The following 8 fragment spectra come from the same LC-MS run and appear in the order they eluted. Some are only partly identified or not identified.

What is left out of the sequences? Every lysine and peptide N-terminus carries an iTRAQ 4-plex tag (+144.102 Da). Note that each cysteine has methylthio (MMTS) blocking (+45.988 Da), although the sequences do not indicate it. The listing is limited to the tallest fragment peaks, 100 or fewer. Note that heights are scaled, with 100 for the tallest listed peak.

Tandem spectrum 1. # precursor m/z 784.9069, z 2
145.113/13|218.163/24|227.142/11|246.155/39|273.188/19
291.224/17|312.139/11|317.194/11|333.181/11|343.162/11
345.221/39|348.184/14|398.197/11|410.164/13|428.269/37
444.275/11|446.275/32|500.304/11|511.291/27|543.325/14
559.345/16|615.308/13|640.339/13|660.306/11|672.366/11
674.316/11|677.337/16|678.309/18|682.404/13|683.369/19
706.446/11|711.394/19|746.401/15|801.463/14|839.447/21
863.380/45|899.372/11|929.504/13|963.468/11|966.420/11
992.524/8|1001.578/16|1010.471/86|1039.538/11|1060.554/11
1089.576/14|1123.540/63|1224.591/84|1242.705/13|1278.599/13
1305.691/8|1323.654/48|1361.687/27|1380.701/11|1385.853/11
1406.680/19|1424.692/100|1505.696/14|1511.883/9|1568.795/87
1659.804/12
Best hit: TVTLFGENTETGR (0.70)
Peak annotations: y(8) 863.380, y(9) +F 1010.471, y(10) +L 1123.540, y(11) +T 1224.591, y(12) +V 1323.654, b(1) +T 246.155, b(2) +V 345.221, b(3) +T 446.275, y(6)-NH3 660.306, b(3)-H2O 428.269, b(9)-H2O 1089.576, a(1) 218.163, precursor 1568.795

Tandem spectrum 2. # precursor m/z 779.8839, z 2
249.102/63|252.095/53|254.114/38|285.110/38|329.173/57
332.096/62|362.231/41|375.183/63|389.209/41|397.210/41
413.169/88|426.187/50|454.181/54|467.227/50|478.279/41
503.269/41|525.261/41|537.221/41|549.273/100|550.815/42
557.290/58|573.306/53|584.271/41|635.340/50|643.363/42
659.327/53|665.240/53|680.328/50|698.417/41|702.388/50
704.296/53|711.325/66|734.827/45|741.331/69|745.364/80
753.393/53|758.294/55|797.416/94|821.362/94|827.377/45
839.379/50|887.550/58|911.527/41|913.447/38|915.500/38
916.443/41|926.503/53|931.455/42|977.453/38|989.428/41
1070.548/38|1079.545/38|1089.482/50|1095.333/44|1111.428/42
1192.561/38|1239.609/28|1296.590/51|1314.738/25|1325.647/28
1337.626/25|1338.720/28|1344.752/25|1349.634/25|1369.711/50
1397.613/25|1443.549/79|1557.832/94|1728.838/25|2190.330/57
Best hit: no reliable match

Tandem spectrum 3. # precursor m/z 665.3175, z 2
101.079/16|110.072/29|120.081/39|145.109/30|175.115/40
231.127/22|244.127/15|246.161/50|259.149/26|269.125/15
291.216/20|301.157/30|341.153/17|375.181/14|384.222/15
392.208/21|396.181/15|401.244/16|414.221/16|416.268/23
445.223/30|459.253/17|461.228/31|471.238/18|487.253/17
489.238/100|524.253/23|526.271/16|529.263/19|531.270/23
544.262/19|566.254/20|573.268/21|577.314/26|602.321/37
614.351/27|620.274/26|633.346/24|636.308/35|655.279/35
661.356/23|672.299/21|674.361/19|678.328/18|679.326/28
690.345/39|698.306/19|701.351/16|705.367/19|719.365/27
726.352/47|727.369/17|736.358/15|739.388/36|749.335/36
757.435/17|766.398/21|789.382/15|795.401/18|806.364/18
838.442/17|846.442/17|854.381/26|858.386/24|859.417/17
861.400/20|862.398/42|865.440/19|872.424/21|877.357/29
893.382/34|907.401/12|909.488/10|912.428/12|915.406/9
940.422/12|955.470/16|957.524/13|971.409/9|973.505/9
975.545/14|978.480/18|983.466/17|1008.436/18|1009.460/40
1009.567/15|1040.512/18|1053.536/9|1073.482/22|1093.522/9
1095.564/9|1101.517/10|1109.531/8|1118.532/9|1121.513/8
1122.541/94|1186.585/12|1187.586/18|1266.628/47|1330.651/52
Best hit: unidentified

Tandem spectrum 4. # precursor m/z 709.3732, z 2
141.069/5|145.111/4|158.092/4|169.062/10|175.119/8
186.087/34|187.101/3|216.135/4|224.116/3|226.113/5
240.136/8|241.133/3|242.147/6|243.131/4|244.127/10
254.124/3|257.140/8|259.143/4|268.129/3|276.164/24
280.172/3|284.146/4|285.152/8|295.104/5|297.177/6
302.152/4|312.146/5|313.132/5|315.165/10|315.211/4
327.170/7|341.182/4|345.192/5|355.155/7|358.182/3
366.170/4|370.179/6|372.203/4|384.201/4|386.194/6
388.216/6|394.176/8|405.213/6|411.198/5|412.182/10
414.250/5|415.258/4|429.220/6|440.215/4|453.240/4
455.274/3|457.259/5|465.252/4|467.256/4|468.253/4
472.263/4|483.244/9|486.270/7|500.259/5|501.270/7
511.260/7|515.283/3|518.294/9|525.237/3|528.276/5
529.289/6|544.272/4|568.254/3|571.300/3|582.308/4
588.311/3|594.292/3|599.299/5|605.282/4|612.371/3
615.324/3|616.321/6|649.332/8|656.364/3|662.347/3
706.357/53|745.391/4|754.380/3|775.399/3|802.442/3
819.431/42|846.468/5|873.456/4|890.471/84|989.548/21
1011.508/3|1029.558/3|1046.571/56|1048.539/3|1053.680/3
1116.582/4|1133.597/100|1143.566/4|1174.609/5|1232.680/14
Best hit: QLDNFRSHTR (0.65)
Peak annotations: y(1) +R 175.119, y(2) +T 276.164, y(4) +SH 500.259, y(5) +R 656.364, b(3) +QLD 501.270, b(4) +N 615.324, y(1)-NH3 158.092, y(2)-NH3 259.143, whole tag 145.111

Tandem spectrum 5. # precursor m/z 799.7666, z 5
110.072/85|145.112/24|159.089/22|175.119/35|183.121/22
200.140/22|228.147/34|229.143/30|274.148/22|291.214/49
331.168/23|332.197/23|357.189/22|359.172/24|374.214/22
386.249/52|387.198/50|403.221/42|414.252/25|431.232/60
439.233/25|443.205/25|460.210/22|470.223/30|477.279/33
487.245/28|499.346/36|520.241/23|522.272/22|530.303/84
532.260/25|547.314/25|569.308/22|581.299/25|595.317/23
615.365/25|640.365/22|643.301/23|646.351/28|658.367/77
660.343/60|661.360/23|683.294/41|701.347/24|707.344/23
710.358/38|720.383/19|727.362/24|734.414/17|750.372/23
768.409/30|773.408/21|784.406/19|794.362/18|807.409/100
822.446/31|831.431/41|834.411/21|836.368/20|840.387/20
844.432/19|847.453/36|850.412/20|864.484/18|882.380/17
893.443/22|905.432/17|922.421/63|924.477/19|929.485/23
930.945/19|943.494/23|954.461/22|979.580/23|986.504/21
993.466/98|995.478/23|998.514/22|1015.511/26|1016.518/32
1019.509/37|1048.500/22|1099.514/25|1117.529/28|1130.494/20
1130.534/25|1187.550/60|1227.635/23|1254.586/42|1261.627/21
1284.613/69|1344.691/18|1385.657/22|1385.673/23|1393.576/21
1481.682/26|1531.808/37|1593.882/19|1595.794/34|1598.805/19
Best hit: none found

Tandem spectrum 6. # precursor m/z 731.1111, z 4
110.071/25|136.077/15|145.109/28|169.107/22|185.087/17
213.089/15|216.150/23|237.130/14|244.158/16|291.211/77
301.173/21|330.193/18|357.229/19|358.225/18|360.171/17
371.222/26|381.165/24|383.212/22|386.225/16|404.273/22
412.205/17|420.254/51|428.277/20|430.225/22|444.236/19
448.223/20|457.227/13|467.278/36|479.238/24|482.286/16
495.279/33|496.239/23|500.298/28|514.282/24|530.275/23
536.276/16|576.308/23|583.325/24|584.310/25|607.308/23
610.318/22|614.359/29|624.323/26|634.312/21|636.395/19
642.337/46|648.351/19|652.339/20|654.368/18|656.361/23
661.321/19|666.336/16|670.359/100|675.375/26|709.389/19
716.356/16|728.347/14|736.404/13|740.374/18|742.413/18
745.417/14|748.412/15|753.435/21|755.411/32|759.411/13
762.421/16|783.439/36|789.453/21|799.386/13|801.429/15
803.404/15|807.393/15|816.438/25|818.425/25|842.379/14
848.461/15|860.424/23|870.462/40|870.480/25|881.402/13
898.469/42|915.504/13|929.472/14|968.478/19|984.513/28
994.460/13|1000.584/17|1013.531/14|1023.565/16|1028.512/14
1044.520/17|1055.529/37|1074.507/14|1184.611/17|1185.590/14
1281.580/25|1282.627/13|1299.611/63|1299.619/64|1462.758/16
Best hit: none found

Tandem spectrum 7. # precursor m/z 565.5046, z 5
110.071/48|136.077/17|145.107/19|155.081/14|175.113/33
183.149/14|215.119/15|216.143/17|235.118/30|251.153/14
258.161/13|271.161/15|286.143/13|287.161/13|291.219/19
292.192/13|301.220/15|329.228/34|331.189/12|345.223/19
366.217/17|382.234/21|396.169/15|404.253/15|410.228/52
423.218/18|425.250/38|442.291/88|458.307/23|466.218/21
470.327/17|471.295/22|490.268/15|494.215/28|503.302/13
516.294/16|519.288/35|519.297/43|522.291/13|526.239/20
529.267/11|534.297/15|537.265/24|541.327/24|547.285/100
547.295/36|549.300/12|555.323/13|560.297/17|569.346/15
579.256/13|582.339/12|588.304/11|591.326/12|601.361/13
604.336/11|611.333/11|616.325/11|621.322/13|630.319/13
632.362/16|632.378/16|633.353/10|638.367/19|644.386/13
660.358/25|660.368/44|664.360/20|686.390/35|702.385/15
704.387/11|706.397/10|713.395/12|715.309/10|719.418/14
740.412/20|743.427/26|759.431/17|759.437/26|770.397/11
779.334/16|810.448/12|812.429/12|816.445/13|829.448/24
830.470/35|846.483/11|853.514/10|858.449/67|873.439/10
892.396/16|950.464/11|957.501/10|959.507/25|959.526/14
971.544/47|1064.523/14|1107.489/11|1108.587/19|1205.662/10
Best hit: no reliable match

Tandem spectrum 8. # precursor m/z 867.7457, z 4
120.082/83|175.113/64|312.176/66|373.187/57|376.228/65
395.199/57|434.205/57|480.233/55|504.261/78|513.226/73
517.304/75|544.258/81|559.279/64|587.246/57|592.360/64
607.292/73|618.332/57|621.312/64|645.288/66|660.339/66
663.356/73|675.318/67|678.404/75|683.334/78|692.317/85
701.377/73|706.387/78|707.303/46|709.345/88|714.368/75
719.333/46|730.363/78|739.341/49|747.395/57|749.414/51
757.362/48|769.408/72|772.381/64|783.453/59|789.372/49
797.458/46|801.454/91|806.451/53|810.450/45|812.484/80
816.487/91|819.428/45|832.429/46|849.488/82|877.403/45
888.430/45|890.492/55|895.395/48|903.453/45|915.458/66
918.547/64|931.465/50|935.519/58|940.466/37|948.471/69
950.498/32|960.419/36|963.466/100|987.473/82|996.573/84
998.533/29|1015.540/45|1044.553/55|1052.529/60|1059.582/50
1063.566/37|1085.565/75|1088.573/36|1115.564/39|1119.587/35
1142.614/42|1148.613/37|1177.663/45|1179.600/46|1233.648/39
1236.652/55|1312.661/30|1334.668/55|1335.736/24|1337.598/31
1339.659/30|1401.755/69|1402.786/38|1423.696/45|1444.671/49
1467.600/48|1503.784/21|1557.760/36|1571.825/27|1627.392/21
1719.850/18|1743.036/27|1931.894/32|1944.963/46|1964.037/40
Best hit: unidentified

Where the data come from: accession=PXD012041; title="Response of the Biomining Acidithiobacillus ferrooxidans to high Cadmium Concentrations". organism=Acidithiobacillus ferrooxidans ATCC 53993. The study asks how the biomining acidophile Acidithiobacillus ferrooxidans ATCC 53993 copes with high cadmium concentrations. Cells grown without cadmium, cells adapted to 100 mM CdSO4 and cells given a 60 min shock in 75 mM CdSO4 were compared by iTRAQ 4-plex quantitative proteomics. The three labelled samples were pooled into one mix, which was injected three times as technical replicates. Recorded for this sample: strain: ATCC 53993; material: cells; itraq mix: control (114), adapted to 100 mM CdSO4 (115), 60 min shock in 75 mM CdSO4 (116). The protease here was trypsin. Spectra from TripleTOF 5600.